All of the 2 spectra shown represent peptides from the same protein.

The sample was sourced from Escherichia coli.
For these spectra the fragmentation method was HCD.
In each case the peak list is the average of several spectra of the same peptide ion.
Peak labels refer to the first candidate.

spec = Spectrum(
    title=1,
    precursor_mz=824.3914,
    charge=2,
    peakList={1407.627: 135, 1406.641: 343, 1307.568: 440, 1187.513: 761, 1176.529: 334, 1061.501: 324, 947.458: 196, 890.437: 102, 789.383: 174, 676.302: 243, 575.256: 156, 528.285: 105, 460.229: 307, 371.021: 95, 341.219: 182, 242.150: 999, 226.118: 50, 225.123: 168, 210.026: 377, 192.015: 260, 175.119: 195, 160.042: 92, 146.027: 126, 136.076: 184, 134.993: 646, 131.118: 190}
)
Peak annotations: y1 = 175.119, y4 = 460.229, y5 = 575.256, y6 = 676.302, y7 = 789.383, y8 = 890.437, y9 = 947.458, y10 = 1061.501, y11 = 1176.529, y12 = 1307.568, y13 = 1406.641, b2 = 242.150, b3 = 341.219, b2-NH3 = 225.123, y13+i = 1407.627
Best hit: LQVMDNGTLTDNNGR - 0.99

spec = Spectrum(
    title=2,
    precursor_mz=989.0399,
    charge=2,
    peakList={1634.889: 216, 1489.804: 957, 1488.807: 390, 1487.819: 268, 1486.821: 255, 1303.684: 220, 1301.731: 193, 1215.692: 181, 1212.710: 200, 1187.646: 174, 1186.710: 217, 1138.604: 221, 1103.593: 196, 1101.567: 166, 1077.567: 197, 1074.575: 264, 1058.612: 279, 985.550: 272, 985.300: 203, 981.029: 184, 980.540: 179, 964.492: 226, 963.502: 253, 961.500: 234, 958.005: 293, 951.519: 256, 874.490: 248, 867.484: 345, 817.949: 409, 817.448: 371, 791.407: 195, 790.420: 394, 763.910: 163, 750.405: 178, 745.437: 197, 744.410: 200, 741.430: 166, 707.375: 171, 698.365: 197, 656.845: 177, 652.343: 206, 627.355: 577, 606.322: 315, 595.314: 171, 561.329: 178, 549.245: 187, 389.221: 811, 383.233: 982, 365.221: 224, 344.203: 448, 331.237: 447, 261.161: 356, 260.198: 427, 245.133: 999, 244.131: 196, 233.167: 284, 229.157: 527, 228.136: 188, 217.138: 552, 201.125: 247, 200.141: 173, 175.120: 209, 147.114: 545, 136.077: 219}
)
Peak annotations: y1 = 147.114, y2 = 260.198, y3 = 331.237, y5 = 561.329, y8 = 874.490, y10 = 1058.612, y11 = 1186.710, y12 = 1301.731, y14 = 1486.821, y15(2+) = 817.448, b2 = 245.133, b3 = 344.203, b10 = 1103.593, b12 = 1303.684, b12(2+) = 652.343, b14-H2O(2+) = 750.405, a2 = 217.138, p-NH3(2+) = 980.540, y15(2+)+i = 817.949, p-NH3(2+)+i = 981.029, y14+i = 1487.819, y14+2i = 1488.807
Best hit: MLVFGQDKAIEALTEAIK - 0.99

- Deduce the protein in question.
  ATP-dependent Clp protease ATP-binding subunit ClpA (clpA, P0ABH9).

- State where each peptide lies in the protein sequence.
  MLVFGQDKAIEALTEAIK (458-475), LQVMDNGTLTDNNGR (578-592).

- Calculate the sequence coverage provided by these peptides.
  Together they cover 33 out of 758 residues (4%).